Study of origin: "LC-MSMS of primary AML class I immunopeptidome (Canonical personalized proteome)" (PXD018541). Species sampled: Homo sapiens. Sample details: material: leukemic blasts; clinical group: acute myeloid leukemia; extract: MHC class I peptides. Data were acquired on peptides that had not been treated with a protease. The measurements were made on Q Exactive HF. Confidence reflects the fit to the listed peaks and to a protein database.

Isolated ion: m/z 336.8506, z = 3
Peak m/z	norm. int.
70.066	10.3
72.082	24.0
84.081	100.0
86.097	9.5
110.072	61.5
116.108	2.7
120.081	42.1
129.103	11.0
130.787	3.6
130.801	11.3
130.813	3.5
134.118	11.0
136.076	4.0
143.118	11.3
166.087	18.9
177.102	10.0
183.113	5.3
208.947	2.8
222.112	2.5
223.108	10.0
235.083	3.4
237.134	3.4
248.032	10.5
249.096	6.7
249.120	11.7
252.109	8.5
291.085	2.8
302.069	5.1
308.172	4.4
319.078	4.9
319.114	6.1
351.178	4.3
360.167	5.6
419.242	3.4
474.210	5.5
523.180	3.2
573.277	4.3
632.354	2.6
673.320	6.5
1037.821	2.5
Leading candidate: KAVHVNHGF - 99%
Formula: C46H69N15O11; Theoretical neutral mass: 1007.5301 Da; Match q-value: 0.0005; Source protein: Receptor-type tyrosine-protein kinase FLT3 (FLT3, P36888); Protein positions: 273-281; Residues whose order the peaks leave open: K1-H4
Annotation:
166.09: y1+
223.11: y2+
360.17: y3+
474.21: y4+
573.28: y5+
183.11: b2-NH3+
419.24: b4-NH3+
632.35: b6-NH3+
308.17: internal-AVH
351.18: internal-HVN
72.08: immonium V
84.08: immonium K-NH3
110.07: immonium H
120.08: immonium F